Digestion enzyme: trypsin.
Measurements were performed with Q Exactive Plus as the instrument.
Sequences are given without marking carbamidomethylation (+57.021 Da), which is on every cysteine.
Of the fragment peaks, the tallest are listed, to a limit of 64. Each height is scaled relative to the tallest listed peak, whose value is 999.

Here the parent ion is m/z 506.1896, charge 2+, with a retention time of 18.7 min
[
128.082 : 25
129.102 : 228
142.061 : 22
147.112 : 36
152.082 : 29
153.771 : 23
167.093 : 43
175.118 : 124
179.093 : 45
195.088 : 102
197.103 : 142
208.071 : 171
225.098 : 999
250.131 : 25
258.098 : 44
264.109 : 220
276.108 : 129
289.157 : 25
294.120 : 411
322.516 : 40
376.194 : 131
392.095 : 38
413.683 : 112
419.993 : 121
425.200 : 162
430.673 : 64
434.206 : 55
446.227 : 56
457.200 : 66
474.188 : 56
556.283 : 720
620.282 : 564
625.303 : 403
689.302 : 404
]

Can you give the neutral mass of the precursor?
Applying (m/z − 1.00728) × 2 yields 1010.365 Da.

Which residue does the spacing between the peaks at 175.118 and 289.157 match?
The gap comes to 114.039. The residue that fits is asparagine (N), residue mass 114.043.

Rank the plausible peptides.
SHS[Phospho]PM[Oxidation]SNR - near certain, 99%

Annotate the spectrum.
ion	m/z
y1+	175.118
a2+	197.103
b2+	225.098
y2+	289.157
b3-H3PO4+	294.120
y3+	376.194
b3+	392.095
y7-H3PO4++	413.683
precursor-H3PO4++	457.200
precursor-CH4SO++	474.188
y5-CH4SO+	556.283
y5+	620.282
y6-H3PO4+	689.302

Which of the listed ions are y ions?
y1, y2, y3 and y5.

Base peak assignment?
You are looking at b2+ at m/z 225.098, which corresponds to the first 2 residues (SH), charge 1+.

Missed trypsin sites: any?
No missed sites.